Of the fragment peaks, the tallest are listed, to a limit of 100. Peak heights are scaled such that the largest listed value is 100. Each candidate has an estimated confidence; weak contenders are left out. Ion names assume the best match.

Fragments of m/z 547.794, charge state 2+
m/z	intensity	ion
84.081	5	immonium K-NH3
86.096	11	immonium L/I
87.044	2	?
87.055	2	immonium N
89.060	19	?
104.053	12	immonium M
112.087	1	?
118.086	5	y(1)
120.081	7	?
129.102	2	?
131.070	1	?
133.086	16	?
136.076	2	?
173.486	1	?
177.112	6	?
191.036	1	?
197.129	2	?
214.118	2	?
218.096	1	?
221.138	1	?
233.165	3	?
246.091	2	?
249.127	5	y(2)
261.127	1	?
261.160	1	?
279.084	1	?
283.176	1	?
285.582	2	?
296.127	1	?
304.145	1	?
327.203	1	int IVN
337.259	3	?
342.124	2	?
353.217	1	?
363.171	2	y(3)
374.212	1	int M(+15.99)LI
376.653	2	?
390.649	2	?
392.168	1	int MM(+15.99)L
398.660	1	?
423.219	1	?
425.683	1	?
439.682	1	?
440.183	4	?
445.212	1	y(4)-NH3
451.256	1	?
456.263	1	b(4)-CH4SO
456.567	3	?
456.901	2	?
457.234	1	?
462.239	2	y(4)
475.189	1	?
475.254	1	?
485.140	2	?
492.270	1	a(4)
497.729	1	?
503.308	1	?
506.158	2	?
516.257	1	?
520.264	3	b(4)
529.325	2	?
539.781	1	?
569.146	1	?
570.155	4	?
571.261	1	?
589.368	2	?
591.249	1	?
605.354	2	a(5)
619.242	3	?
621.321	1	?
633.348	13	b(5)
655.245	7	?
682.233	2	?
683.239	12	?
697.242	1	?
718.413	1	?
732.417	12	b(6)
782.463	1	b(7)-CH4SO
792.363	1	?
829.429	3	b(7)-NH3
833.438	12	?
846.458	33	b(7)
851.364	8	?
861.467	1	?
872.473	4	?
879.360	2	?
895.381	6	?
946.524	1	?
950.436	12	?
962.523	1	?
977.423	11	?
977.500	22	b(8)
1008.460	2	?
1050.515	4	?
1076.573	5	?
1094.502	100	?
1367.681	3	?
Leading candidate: KMM(+15.99)LIVNMV [55%]; or KM(+15.99)MLIVNMV [40%]
Positional isomers that this scan does not fully resolve.
Source protein: Cytokine-like nuclear factor N-PAC (GLYR1, Q49A26); Protein positions: 435-443; Measured neutral mass: 1093.573 Da
Likely interfering peptide: FLDETLRSL [z=2] - b(2) (261.160) | y(5) (589.368) | y(6) (718.413) | y(7) (833.438) | y(8) (946.524)

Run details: The sample was taken from Homo sapiens. Recorded for this sample: run type: fraction series; strain: SK-N-MC expressing HLA-A*02:01; material: cells; health: Ewing sarcoma; treatment: untreated; extract: HLA class I peptides (bb7.2 immunoprecipitation); fraction: 6. Data were acquired on peptides that had not been treated with a protease. The instrument used was Orbitrap Fusion.